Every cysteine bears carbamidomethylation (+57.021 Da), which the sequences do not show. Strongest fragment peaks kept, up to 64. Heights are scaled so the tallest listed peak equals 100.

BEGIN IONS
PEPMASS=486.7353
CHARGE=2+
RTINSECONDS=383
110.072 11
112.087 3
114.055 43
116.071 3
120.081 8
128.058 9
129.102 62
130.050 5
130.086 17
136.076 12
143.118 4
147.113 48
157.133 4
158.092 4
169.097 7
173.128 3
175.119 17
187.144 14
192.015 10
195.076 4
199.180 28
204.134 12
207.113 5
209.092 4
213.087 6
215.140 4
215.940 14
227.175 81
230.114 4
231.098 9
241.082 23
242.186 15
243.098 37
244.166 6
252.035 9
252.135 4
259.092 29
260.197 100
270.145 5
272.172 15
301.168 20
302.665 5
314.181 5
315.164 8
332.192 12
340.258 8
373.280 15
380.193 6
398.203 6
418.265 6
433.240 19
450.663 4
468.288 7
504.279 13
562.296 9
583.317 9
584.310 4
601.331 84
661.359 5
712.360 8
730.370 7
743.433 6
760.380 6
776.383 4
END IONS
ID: (ac)-AEEPATQGK
Chance of being right: 0.99
Modified residues: acetylation on the N-terminus
Calculated monoisotopic mass: 971.4560 Da
Intensity explained: 43%
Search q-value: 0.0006
Organism: Brachypodium distachyon
Measured neutral mass: 971.456 Da
Ion assignments:
y1	147.113
y2	204.134
y3	332.192
y4	433.240
y5	504.279
y6	601.331
y6^2	301.168
y7	730.370
b1	114.055
b2	243.098
y1-18	129.102
y1-17	130.086
y3-18	314.181
y3-17	315.164
y6-18	583.317
y6-17	584.310
y7-18	712.360
PAT-18 internal	252.135
PAT internal	270.145
PATQ internal	398.203

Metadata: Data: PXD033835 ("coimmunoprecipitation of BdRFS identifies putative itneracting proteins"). The origin of the sample is Brachypodium distachyon. Sample conditions: material: leaf; health: healthy; extract: co-immunoprecipitation eluate, in-gel trypsin digest. The sample was digested using trypsin. Precursors were fragmented using HCD; instrument: Q Exactive HF.